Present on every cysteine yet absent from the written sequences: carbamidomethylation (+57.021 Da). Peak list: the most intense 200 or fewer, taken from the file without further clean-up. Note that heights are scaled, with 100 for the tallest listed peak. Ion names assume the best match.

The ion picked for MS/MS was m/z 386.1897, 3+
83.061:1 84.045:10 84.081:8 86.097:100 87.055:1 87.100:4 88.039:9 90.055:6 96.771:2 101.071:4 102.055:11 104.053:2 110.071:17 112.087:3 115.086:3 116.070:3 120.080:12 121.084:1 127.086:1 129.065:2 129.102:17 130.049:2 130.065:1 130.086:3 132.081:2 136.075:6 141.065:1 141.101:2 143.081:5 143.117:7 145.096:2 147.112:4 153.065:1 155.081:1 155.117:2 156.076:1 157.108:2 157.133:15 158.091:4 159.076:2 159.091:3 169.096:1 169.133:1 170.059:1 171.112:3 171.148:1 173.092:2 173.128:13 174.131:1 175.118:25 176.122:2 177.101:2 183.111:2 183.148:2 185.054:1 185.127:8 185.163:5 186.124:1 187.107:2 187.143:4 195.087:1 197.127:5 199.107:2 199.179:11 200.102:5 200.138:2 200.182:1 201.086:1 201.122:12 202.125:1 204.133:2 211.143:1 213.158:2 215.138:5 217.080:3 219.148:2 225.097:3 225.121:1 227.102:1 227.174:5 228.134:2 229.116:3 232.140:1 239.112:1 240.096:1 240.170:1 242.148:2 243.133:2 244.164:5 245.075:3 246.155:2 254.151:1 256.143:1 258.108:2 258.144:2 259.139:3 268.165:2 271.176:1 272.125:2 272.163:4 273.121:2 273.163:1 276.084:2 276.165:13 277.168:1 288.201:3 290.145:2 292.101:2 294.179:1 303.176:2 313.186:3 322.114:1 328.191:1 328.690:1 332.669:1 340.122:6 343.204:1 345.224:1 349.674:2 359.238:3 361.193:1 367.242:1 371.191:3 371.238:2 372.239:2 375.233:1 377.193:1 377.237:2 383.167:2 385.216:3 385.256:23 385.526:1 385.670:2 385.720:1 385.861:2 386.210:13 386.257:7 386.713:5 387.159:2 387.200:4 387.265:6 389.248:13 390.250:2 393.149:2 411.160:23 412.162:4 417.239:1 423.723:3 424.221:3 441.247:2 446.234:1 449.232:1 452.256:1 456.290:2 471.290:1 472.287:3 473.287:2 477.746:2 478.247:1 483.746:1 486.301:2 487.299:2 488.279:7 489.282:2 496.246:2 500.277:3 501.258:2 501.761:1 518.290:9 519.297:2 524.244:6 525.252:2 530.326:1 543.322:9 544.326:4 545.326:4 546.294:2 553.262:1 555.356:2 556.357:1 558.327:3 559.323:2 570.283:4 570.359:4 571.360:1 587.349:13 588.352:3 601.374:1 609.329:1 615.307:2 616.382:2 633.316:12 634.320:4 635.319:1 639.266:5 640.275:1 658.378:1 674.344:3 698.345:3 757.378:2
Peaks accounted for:
84.045	E-H2O immonium
86.097	L/I immonium
87.100	L/I immonium isotope
88.039	D immonium
102.055	E immonium
110.071	H immonium
112.087	R-NH3 immonium
157.108	y1-H2O
157.133	AL-CO internal
158.091	y1-NH3
175.118	y1
176.122	y1 isotope
185.127	AL internal
186.124	y3-H2O(2+)
187.143	LT-CO internal
197.127	LT-H2O internal
201.122	LD-CO internal
202.125	LD-CO internal isotope
215.138	LT internal
217.080	DE-CO internal
225.097	b2
225.121	EL-H2O internal
229.116	LD internal
243.133	EL internal
245.075	DE internal
259.139	y2-NH3
276.165	y2
277.168	y2 isotope
322.114	b3-H2O
340.122	b3
371.238	y3-H2O
383.167	a4
389.248	y3
390.250	y3 isotope
393.149	b4-H2O
411.160	b4
412.162	b4 isotope
496.246	a5
500.277	y4-H2O
518.290	y4
519.297	y4 isotope
524.244	b5
525.252	b5 isotope
615.307	y5-H2O
633.316	y5
634.320	y5 isotope
635.319	y5 2nd isotope
639.266	b6
640.275	b6 isotope
Proposed sequence: HSDALDELTR (almost certain, 99%)
Modified residues: none | Molecular formula: C47H77N15O19 | Calculated mass: 1155.5520 Da | Precursor mass error: -4.1 ppm | Backbone bonds with an ion: 8 of 9 | Order not shown by the fragments: H1-S2

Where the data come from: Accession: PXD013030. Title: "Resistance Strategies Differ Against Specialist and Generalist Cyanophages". Recorded for this sample: organism: Synechococcus; treatment: cyanophage infection. Proteins were subjected to digestion with trypsin. Measured on Q Exactive (HCD).